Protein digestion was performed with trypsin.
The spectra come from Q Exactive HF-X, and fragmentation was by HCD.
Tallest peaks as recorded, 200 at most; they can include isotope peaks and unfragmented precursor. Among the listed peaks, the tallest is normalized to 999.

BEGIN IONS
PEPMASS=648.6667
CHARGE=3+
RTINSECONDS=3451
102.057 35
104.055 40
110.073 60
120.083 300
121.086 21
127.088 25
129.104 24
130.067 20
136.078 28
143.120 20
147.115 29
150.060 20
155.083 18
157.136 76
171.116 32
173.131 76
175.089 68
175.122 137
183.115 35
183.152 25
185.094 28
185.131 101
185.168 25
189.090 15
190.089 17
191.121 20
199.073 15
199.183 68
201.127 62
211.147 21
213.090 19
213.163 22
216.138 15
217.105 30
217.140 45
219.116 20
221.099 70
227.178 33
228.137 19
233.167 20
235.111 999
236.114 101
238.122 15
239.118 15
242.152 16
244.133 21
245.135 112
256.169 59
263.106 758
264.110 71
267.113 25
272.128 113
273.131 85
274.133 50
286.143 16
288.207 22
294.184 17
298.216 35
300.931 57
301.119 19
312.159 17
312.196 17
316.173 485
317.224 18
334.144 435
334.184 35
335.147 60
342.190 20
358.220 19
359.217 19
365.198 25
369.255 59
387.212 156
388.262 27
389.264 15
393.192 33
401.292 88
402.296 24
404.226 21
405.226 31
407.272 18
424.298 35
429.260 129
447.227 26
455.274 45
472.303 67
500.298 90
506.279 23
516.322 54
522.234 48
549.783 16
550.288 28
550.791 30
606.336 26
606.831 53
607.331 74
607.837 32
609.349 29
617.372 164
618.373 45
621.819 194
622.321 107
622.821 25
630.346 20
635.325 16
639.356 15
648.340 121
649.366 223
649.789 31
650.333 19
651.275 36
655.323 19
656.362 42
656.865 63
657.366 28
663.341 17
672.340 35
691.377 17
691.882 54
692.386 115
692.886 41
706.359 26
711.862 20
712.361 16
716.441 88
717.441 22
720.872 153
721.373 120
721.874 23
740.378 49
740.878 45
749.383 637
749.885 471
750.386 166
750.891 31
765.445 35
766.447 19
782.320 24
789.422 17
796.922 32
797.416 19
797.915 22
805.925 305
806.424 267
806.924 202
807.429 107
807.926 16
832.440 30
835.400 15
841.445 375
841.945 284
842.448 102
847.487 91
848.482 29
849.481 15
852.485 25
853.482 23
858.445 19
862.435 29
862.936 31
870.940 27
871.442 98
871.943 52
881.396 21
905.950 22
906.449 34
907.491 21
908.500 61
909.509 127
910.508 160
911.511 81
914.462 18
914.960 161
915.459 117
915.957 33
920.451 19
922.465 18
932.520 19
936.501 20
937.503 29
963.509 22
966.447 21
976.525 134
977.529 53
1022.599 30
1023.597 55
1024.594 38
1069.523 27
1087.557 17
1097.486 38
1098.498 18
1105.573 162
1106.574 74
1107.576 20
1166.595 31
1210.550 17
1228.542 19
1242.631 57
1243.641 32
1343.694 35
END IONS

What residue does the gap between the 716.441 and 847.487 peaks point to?
A gap of 131.046 fits methionine (M), residue mass 131.040.

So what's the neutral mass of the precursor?
The neutral mass is 1942.978 Da, from (m/z − 1.00728) × 3.

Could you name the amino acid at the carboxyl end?
Arginine, R.

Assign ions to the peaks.
235.111 a2, 263.106 b2, 749.383 y13^2, 749.885 y13^2 13C, 334.144 b3, 841.445 y15^2, 805.925 y14^2, 120.083 imm. F, 841.945 y15^2 13C, 806.424 y14^2 13C, 806.924 y14^2 13C2, 621.819 y10^2, 750.386 y13^2 13C2, 617.372 y5, 1105.573 y9, 720.872 y12^2, 175.122 y1, 976.525 y8, 721.373 y12^2 13C, 622.321 y10^2 13C, 807.429 y14^2 13C3, 842.448 y15^2 13C2, 185.131 internal AL, 236.114 a2 13C, 847.487 y7, 401.292 y3, 716.441 y6, 173.131 internal VT-CO, 157.136 internal AL-CO, 1106.574 y9 13C, 264.110 b2 13C, 199.183 internal LL-CO, 201.127 internal VT, 110.073 imm. H, 335.147 b3 13C, 1242.631 y10, 516.322 y4, 977.529 y8 13C, 740.378 y13-H2O^2, 618.373 y5 13C, 740.878 y13-H2O^2 13C, 104.055 imm. M, 183.115 internal VT-H2O, 102.057 imm. E, 672.340 y11^2, 393.192 internal GPTH, 227.178 internal LL, 171.116 internal LG, 796.922 y14-H2O^2, 1243.641 y10 13C, 750.891 y13^2 13C3, 832.440 y15-H2O^2, 447.227 b4, 622.821 y10^2 13C2, 267.113 internal HE, 127.088 internal GP-CO, 402.296 y3 13C, 721.874 y12^2 13C2, 288.207 y2, 797.915 y14-H2O^2 13C2, 717.441 y6 13C, 121.086 imm. F 13C, 143.120 internal LG-CO, 219.116 internal FA, 711.862 y12-H2O^2, 191.121 internal FA-CO, 1107.576 y9 13C2, 797.416 y14-H2O^2 13C, 1228.542 b11, 155.083 internal GP, 663.341 y11-H2O^2, 1087.557 y9-H2O, 242.152 internal ALG, 712.361 y12-H2O^2 13C, 239.118 internal TH

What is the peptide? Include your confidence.
DFALGPTHEEMVTDLLR, probability 99%

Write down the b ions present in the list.
b2, b3, b4 and b11.

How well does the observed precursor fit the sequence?
Against the calculated m/z of 648.6559, the error is +16.7 ppm.

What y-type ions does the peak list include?
y1, y2, y3, y4, y5, y6, y7, y8, y9, y10, y11, y12, y13, y14 and y15.

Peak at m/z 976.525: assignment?
The identity of the m/z 976.525 peak is y8: the last 8 residues (EMVTDLLR), charge 1+.